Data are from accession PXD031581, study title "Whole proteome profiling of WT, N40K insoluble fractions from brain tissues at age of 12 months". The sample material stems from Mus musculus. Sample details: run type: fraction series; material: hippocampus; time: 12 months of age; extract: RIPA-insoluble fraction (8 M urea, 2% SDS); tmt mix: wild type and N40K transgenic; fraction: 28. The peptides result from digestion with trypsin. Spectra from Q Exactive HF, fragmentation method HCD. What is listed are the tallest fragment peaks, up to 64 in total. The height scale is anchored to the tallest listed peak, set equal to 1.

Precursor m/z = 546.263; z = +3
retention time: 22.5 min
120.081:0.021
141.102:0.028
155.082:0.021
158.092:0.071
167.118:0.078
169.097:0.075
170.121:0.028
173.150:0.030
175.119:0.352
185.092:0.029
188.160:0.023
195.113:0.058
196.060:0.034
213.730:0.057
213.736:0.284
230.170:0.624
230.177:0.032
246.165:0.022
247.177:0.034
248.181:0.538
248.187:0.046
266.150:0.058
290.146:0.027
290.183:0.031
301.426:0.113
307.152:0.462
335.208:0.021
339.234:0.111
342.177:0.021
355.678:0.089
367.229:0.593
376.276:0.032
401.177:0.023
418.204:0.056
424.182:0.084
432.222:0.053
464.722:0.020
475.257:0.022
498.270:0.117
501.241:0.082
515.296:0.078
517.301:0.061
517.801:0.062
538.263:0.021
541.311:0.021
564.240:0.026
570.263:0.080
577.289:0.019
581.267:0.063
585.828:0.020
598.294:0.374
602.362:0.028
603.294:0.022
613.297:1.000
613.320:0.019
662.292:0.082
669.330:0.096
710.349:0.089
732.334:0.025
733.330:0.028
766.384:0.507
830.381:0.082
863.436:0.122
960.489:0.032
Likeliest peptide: [TMT6plex]-HMDPPPAPM[Oxidation]QDR (very high, 99%)
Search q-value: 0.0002 | Source protein: Microtubule-associated protein 1B (Map1b, P14873) | Precursor neutral mass: 1635.767 Da | Stretches of unproven order: P8-M9
Peak assignments: int(PA-CO) at 141.102, y1-NH3 at 158.092, int(PP-CO) at 167.118, int(PA) at 169.097, y1 at 175.119, int(PP) at 195.113, whole tag at 230.170, int(PPA) at 266.150, y2 at 290.146, b3++ at 307.152, a1 at 339.234, b4++ at 355.678, b1 at 367.229, y3-NH3 at 401.177, y3 at 418.204, b2 at 498.270, y4-CH4SO at 501.241, y10-CH4SO++ at 538.263, y10++ at 570.263, y5-CH4SO at 598.294, b3 at 613.297, y5 at 662.292, y6-CH4SO at 669.330, b4 at 710.349, y6 at 733.330, y7-CH4SO at 766.384, y7 at 830.381, y8-CH4SO at 863.436, y9-CH4SO at 960.489